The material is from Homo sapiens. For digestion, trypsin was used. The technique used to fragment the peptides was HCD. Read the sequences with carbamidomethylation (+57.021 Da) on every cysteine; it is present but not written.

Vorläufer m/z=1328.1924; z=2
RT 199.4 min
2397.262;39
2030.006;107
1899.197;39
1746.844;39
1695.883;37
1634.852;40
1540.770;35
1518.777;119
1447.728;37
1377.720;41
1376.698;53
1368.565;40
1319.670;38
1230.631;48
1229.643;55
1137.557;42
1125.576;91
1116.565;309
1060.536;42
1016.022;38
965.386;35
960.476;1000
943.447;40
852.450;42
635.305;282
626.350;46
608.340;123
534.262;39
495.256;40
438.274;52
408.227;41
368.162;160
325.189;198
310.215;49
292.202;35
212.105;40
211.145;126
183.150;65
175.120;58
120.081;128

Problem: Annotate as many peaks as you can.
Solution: 175.120: y1, 534.262: y5, 635.305: y6, 960.476: y9, 1116.565: y11, 1229.643: y12, 1376.698: y13, 1447.728: y14, 1518.777: y15, 2030.006: y20, 211.145: b2, 310.215: b3, 438.274: b4, 626.350: b6, 852.450: b8, 1137.557: b11, 1695.883: b17, 943.447: y9-17, 292.202: b3-18, 608.340: b6-18, 183.150: a2, 1319.670: precursor-17(2+), 120.081: imm F

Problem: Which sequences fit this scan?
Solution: LPVQTSPEGLDAAFIGVPLDTGTSNR - confident, 99%

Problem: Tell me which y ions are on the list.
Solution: y1, y5, y6, y9, y11, y12, y13, y14, y15 and y20.

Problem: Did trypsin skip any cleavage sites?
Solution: Zero missed sites.

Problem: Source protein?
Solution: Guanidino acid hydrolase, mitochondrial (AGMAT, Q9BSE5), residues 62 to 87.

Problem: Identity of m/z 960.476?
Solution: It is y9 at m/z 960.476: the last 9 residues (PLDTGTSNR), charge 1+.